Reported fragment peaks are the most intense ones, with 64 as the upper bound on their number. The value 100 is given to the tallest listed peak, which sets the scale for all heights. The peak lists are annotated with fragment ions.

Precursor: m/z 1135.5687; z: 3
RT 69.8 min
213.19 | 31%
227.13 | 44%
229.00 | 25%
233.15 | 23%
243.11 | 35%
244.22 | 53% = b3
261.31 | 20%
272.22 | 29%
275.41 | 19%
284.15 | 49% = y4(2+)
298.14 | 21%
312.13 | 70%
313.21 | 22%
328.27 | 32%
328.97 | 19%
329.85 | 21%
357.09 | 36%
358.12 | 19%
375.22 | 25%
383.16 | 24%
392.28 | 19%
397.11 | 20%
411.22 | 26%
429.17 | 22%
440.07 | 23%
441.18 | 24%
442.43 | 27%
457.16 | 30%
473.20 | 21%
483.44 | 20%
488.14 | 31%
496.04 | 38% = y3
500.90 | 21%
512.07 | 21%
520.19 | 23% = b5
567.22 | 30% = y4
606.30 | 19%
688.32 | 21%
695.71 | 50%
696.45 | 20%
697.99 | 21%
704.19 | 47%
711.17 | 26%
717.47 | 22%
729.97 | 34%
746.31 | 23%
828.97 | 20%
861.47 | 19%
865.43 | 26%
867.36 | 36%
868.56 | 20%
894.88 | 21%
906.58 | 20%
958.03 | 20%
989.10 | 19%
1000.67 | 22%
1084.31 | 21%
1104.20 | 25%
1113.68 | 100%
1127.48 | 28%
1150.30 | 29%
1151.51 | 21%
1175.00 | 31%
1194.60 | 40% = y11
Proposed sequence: TAAFEVC[Carbamidomethyl]EQLGEAPDVLAIPVGNAGNITAYWK (0.60) or none of these (0.40)

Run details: Taxonomy: Bacillus subtilis subsp. subtilis NCIB 3610 = ATCC 6051 = DSM 10. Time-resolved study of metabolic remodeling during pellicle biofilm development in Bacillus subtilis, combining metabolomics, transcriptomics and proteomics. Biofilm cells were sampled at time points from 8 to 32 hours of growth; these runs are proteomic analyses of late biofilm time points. For digestion, trypsin was used. Precursors were fragmented using HCD. Expect fragment mass errors of up to 0.5 m/z.